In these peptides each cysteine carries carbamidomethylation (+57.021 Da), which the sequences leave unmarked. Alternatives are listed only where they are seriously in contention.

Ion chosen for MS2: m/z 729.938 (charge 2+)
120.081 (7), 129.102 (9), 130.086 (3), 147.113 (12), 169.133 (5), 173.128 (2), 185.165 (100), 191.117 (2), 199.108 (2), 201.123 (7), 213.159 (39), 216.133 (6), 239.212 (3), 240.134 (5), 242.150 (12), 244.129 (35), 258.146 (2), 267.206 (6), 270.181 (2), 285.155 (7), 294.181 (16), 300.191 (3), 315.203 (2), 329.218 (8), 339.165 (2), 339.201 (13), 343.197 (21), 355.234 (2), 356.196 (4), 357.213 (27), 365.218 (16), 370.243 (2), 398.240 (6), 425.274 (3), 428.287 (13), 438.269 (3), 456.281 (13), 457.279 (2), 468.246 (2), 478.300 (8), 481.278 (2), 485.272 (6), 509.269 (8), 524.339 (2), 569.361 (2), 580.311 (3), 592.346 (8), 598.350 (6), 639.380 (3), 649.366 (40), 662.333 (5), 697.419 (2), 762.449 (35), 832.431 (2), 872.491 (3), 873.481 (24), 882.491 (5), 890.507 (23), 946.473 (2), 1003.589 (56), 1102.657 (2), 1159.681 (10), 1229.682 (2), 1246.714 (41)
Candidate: VISGVLQLGNIAFK
Conf.: 0.99
Modifications: none; Formula: C68H115N17O18; Bonds covered: 12 of 13; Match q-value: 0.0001; Protein match: Myosin-9 (Myh9, Q8VDD5); Protein positions: 342-355; Species: Mus musculus; Precursor neutral mass: 1457.861 Da; Residues the ladder does not order: V1-I2
Peak assignments: a2 = 185.17; y9 = 1003.59; y12 = 1246.71; y6 = 649.37; b2 = 213.16; int. SGV = 244.13; y7 = 762.45; b4 = 357.21; y8-NH3 = 873.48; y8 = 890.51; y2 = 294.18; y3 = 365.22; b5 = 456.28; a5 = 428.29; b4-H2O = 339.20; int. LQ = 242.15; y1 = 147.11; y11 = 1159.68; y1-H2O = 129.10; a4 = 329.22; y4 = 478.30; y5 = 592.35; immonium F = 120.08; int. IS = 201.12; int. LGN = 285.16; int. GVLQ = 398.24; int. ISG-H2O = 240.13; y1-NH3 = 130.09; b5-H2O = 438.27; b3 = 300.19; b6 = 569.36; int. ISG = 258.15; y10 = 1102.66; int. IS-CO = 173.13; int. LQL = 355.23; int. GVL = 270.18; y12-NH3 = 1229.68; b7 = 697.42

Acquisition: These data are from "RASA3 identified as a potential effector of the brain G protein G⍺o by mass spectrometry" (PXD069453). The material is from Mus musculus. Experimental condition: material: whole brain lysate immunoprecipitate; treatment: anti-Gαo IP, GTPγS; dose: 100 µM nucleotide; extract: gel plug in-gel tryptic digest. The peptides come from proteins digested with trypsin. Which instrument? Q Exactive Plus.